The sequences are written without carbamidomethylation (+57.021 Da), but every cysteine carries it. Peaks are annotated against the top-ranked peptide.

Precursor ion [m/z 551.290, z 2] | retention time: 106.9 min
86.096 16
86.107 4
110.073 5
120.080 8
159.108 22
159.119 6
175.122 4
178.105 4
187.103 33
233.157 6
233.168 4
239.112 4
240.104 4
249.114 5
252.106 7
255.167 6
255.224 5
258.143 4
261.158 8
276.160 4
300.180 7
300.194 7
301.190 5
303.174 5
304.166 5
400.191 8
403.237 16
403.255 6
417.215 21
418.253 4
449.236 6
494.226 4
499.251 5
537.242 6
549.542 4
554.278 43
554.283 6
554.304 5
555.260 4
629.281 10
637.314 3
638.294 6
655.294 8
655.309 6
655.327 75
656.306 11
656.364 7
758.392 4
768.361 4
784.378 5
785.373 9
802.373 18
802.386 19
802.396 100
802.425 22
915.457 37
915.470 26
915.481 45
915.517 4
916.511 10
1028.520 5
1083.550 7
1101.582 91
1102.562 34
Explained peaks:
175.122	y1 +R
303.174	y2 +Q
417.215	y3 +N
554.278	y4 +H
655.327	y5 +T
802.396	y6 +F
915.481	y7 +I
300.194	b3 +SVI
400.191	y3-NH3
537.242	y4-NH3
637.314	y5-H2O
638.294	y5-NH3
784.378	y6-H2O
785.373	y6-NH3
449.236	y7-H2O^2+
1101.582	parent
239.112	int(TH)
261.158	int(IF)
86.096	imm(L/I)
110.073	imm(H)
120.080	imm(F)
Matches:
1. SVIFTHNQR, probability 99%
Modifications: none | Formula: C48H76N16O14 | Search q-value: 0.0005 | Measured neutral mass: 1100.565 Da

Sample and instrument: Sample details: organism: Helicobacter pylori. Digestion enzyme: trypsin.